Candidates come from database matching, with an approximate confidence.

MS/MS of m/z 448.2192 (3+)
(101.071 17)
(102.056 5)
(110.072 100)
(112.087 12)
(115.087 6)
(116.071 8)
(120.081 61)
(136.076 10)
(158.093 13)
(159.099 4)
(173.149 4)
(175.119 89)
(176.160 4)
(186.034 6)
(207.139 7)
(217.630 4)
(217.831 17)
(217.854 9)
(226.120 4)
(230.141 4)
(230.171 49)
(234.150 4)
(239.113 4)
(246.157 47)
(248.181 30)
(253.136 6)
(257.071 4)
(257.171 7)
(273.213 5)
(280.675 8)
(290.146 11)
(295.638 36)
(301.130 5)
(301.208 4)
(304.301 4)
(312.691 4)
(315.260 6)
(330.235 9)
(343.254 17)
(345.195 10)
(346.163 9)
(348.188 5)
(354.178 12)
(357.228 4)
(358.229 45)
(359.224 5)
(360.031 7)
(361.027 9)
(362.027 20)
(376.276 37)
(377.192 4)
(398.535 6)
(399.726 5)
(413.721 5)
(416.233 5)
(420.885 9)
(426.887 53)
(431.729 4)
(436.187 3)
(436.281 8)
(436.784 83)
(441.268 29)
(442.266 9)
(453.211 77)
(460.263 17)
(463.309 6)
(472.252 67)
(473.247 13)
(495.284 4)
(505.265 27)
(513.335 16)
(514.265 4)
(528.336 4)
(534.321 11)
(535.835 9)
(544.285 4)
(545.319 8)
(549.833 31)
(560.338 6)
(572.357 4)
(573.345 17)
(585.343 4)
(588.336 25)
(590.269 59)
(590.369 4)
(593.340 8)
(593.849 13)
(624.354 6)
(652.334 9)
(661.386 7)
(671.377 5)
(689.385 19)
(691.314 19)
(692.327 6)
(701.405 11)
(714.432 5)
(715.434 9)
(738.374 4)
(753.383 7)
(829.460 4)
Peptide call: (tmt)-QM(ox)FTHYDR 99%
Share of listed intensity explained: 50%
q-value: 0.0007
Organism: Rattus norvegicus
Ion assignments:
175.119	y1
290.146	y2
453.211	y3
590.269	y4
295.638	y4²⁺
691.314	y5
346.163	y5²⁺
358.229	b1
505.265	b2
652.334	b3
753.383	b4
158.093	y1-NH3
436.187	y3-NH3
441.268	b2-CH4SO
588.336	b3-CH4SO
689.385	b4-CH4SO
330.235	a1
426.887	parent-CH4SO³⁺
101.071	Imm-Q
110.072	Imm-H
112.087	Imm-R-NH3
120.081	Imm-F
136.076	Imm-Y
230.171	cleaved tag

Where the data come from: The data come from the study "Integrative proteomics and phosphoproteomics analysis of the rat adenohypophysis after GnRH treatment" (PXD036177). The sample was obtained from Rattus norvegicus. Experimental condition: material: adenohypophysis; multiplexed conditions: negative control and GnRH (gonadorelin) treated. Protease for the digest: trypsin. Fragmentation by HCD; spectra measured on Q Exactive HF.